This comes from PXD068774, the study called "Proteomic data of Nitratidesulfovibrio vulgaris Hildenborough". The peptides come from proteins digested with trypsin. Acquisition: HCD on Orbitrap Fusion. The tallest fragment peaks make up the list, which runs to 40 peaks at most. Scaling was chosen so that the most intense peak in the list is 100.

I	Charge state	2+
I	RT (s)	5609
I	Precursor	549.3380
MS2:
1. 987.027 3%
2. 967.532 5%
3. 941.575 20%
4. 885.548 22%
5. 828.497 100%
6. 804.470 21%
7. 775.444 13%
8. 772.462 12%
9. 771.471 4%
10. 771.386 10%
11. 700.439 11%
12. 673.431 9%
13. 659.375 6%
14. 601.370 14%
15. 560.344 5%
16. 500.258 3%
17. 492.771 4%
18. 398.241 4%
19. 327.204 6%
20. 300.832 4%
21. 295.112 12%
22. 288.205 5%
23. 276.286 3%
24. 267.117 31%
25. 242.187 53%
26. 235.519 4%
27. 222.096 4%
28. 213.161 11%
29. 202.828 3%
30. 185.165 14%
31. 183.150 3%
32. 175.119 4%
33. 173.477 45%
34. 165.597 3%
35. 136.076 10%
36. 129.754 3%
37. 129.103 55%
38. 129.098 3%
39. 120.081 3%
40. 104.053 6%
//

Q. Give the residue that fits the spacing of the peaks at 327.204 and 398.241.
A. Measured gap 71.037 versus residue mass 71.037: a match to alanine (A).

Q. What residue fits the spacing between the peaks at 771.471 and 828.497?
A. The residue matching the gap of 57.026 is glycine (G), residue mass 57.021.

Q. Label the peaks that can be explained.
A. a1 (129.103); y1 (175.119); int VI-CO (185.165); int VI (213.161); a2 (242.187); y2 (288.205); b3 (327.204); b4 (398.241); y5 (601.370); y6 (700.439); y7 (771.471); y8 (828.497); y9 (941.575)

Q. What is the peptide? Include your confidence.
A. (cam)-VLGAVIAELR [0.90]

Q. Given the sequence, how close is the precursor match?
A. The theoretical value, m/z 549.3375, yields a relative error of +0.9 ppm.